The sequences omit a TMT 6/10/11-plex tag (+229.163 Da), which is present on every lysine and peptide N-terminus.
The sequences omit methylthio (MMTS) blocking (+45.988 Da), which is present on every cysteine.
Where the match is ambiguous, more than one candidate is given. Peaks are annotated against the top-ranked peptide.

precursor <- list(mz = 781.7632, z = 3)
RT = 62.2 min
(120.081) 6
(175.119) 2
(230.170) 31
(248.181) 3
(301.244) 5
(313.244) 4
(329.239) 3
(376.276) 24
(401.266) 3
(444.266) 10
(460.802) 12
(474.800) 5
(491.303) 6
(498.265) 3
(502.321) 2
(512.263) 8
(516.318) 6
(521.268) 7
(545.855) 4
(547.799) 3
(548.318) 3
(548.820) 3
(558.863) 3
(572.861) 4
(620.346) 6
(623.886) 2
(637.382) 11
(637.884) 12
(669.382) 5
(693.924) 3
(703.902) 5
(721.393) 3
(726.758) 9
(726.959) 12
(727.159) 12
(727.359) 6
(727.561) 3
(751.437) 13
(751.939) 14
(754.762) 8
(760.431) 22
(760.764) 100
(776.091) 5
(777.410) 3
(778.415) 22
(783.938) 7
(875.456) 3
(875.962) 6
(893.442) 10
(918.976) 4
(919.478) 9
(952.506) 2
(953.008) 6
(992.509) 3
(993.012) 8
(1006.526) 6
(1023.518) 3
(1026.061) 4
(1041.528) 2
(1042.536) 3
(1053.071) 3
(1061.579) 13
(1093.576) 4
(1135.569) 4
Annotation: y1 +K 376.276; y2 +N[+0.9840] 491.303; y3 +E 620.346; y4 +T 721.393; y5 +G 778.415; y6 +D 893.442; y7 +L 1006.526; y8 +E 1135.569; b1 +V 329.239; b2 +D 444.266; b3²⁺ +K 401.266; b4²⁺ +F 474.800; b5²⁺ +M[+15.9949] 548.318; b7²⁺ +IE 669.382; a1 301.244; precursor-CH4SO³⁺ 760.431; precursor-NH3³⁺ 776.091; Imm-F 120.081; intact tag 230.170; b5²⁺ iso1 548.820
Leading candidate: VDKFM[+15.9949]IELDGTEN[+0.9840]K
Probability correct: 99%
PTMs: oxidation on M5 and deamidation on N13; Molecular formula: C95[13C]12H174N19[15N]3O33S; Theoretical neutral mass: 2342.2648 Da; Mass error: +1.3 ppm; Backbone bonds with an ion: 13 of 13; Protein: Beta-enolase (Eno3, P21550); Order taken from the database: none

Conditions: Sampled organism(s): Mus musculus. Sample details: strain: C57BL/6J; material: quadriceps muscle; extract: TiO2 phosphopeptide enrichment (acetyl-lysine flow-through); sex: male; mixed groups: young, aged, aged + Corylin, pooled reference. Proteins were proteolysed with trypsin. What were the spectra measured on? Orbitrap Fusion Lumos.